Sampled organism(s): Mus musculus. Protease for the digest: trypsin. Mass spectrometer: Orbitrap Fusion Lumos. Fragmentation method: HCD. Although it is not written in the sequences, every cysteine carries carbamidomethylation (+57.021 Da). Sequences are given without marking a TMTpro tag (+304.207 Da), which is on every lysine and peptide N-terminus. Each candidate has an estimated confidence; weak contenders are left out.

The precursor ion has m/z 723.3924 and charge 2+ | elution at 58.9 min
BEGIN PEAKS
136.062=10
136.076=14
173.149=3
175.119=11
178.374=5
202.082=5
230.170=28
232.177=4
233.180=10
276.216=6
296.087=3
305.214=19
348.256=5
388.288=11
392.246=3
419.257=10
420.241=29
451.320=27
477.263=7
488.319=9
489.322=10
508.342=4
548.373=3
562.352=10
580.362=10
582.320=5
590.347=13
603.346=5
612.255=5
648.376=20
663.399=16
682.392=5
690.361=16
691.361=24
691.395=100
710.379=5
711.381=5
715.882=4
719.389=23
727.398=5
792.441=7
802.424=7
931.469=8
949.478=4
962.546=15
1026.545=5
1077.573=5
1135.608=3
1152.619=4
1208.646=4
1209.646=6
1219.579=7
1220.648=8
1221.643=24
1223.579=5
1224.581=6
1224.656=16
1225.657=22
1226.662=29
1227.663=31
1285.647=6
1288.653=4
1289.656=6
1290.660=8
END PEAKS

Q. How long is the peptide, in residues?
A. A total of 7 residues.

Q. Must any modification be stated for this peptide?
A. Yes. Mods: oxidation on M5.

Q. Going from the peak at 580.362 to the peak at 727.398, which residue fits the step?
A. The two peaks differ by 147.036; this matches methionine (M) with oxidation, residue mass 147.035.

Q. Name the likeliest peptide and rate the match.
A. DGLEM(+15.99)EK
Conf.: secure, 99%

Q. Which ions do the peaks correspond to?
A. 691.40 = a4, 420.24 = b1, 451.32 = y1, 719.39 = b4, 305.21 = tag ion, 663.40 = y3-CH4SO, 962.55 = y6-CH4SO, 590.35 = b3, 580.36 = y2, 562.35 = a3, 931.47 = b6-CH4SO, 792.44 = y4-CH4SO, 802.42 = b5-CH4SO, 477.26 = b2, 1026.55 = y6, 727.40 = y3, 392.25 = a1